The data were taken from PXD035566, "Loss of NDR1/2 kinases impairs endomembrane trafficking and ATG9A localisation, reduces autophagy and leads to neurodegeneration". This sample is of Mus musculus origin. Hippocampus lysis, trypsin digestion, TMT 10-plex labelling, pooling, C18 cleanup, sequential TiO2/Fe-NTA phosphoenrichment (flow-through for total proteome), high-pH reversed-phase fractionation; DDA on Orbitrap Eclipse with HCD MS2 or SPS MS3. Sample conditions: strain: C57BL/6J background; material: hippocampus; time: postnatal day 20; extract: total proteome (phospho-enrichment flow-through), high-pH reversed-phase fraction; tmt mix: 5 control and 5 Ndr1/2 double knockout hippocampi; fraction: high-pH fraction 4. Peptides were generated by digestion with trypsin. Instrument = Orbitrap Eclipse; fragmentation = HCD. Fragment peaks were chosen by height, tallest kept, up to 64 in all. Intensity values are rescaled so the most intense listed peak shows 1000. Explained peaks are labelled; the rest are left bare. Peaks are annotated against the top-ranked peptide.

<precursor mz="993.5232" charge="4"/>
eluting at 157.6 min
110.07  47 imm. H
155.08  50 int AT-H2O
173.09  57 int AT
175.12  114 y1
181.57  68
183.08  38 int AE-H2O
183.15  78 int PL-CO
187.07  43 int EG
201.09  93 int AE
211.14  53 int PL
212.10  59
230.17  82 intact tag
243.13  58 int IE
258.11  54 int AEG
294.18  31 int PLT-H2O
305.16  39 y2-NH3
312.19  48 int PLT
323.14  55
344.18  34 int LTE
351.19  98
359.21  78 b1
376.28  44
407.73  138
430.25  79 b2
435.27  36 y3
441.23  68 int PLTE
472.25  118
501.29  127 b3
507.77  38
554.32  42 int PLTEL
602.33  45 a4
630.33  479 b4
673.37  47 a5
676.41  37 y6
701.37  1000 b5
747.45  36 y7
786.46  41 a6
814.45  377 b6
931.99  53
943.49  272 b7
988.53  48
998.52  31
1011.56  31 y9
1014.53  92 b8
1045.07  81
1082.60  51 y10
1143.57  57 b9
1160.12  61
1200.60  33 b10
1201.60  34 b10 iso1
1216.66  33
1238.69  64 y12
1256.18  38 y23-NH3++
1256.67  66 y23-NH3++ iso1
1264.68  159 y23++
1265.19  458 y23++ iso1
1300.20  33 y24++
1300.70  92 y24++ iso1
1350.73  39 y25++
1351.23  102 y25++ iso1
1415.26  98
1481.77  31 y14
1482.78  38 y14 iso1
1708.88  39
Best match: [TMT6plex]-EAAEAIEAEGATAPLTELLHSRNEGVATYAAAVLFR - secure, 99%
Elemental formula: C172[13C]4H281N46[15N]O57 | Theoretical neutral mass: 3970.0639 Da | Share of listed intensity explained: 83% | Bonds covered: 21 of 35 | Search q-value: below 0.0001 | Organism: Mus musculus | Measured neutral mass: 3970.064 Da